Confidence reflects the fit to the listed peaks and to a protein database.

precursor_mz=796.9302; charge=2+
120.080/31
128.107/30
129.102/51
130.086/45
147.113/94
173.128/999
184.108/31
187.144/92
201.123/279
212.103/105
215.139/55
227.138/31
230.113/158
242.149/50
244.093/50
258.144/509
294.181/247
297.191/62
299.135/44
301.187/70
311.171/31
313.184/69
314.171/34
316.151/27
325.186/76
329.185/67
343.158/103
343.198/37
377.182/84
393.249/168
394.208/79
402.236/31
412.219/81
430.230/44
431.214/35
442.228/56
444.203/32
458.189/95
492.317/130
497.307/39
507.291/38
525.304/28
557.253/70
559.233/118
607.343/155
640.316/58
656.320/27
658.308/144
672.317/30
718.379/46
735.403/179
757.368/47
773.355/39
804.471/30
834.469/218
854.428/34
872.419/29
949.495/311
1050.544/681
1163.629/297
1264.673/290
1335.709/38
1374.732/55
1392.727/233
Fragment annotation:
mz,ion
147.113,y(1)
294.181,y(2)
393.249,y(3)
492.317,y(4)
607.343,y(5)
735.403,y(6)
834.469,y(7)
949.495,y(8)
1050.544,y(9)
1163.629,y(10)
1264.673,y(11)
1335.709,y(12)
1392.727,y(13)
201.123,b(2)
258.144,b(3)
329.185,b(4)
430.230,b(5)
129.102,y(1)-H2O
130.086,y(1)-NH3
718.379,y(6)-NH3
1374.732,y(13)-H2O
311.171,b(4)-H2O
412.219,b(5)-H2O
525.304,b(6)-H2O
173.128,a(2)
301.187,a(4)
402.236,a(5)
187.144,internal TL-CO
212.103,internal GAT-H2O
215.139,internal TL
230.113,internal GAT
242.149,internal IGA
244.093,internal QD
314.171,internal DVV
316.151,internal TDV
343.158,internal DVQ
343.198,internal IGAT
431.214,internal TLTD
442.228,internal VQDV
458.189,internal DVQD
120.080,imm F
Shortlist:
- SIGATLTDVQDVVFK, probability 0.99
Modified residues: none
Formula: C71H117N17O24
Precursor mass error: +0.1 ppm
Share of listed intensity explained: 84%
Cleavages seen: 13 of 14
Stretches of unproven order: S1-I2

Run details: The proteins were cleaved with trypsin. Instrument = Orbitrap Fusion Lumos.